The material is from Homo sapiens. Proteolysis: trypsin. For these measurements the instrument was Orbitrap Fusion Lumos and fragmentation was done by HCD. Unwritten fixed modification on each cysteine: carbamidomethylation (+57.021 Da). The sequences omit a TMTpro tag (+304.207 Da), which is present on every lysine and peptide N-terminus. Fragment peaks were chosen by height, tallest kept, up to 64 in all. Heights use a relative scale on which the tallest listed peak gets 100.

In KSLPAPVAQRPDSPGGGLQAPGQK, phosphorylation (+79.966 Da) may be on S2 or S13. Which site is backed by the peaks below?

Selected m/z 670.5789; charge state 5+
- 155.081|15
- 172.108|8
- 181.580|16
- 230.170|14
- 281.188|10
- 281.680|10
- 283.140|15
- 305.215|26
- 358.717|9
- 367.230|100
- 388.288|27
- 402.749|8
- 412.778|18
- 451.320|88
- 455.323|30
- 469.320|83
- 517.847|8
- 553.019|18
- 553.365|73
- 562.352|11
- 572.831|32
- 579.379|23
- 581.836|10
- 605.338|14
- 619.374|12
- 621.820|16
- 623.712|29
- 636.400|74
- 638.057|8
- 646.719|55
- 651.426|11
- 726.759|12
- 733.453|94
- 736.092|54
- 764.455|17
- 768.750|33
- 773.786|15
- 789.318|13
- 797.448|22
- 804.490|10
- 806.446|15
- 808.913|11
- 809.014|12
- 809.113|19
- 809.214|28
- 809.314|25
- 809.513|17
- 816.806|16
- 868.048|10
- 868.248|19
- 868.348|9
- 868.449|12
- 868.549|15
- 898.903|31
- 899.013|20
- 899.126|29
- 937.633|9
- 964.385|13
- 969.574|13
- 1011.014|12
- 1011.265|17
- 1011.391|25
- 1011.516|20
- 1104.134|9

Position of the modification: S13. Written out: KSLPAPVAQRPDS(ph)PGGGLQAPGQK. With the modification on S13 there is a fit to b3^2 at 469.320, b5^2 at 553.365 and b12^3 at 623.712; with it on S2 there is not.

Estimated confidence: 99%
Assigned peaks: 155.081 int PG | 281.680 y2-NH3^2 | 283.140 int PGQ | 305.215 intact tag | 358.717 y4-NH3^2 | 367.230 y4^2 | 402.749 y5^2 | 412.778 b2^2 | 451.320 y1 | 469.320 b3^2 | 517.847 b4^2 | 553.019 b10^3 | 553.365 b5^2 | 562.352 y2-NH3 | 579.379 y2 | 619.374 y3-NH3 | 623.712 b12^3 | 636.400 y3 | 651.426 b7^2 | 733.453 y4 | 768.750 b17^3 | 804.490 y5 | 806.446 b18^3 | 868.549 b11-H2O^2 | 937.633 b3 | 969.574 b13-H3PO4^2